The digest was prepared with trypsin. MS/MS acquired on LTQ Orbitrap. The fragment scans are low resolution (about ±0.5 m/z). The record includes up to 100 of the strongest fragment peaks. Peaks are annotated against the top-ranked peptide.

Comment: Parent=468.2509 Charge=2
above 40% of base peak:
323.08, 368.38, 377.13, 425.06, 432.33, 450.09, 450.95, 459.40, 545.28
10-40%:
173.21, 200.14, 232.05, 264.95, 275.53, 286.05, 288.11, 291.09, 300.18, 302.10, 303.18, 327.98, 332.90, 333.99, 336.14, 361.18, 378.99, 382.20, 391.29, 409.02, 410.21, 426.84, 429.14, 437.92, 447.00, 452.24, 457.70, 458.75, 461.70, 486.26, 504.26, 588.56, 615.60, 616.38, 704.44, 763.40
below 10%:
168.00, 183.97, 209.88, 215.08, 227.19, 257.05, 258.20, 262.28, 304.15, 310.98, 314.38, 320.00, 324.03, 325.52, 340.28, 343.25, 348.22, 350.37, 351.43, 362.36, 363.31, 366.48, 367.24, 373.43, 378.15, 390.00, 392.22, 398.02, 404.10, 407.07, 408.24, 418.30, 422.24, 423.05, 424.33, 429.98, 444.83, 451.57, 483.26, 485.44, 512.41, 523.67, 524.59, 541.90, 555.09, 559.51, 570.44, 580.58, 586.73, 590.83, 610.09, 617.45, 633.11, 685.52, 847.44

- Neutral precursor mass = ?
  A neutral mass of 934.487 Da follows from (m/z − 1.00728) × 2.

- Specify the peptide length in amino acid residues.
  Residues: 9.

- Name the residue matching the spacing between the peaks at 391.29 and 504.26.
  Delta = 112.97; match: leucine or isoleucine (L/I) (residue mass 113.08).

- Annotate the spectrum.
  173.21	b2
215.08	y2-NH3
232.05	y2
302.10	b3-H2O
303.18	y3
382.20	y7 2+
391.29	b4
392.22	b4 iso1
432.33	y4
459.40	parent-H2O 2+
486.26	b5-H2O
504.26	b5
545.28	y5
616.38	y6
617.45	y6 iso1
704.44	b7
763.40	y7
847.44	y8-NH3

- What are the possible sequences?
  ATFALEAGR
Match confidence: high, 99%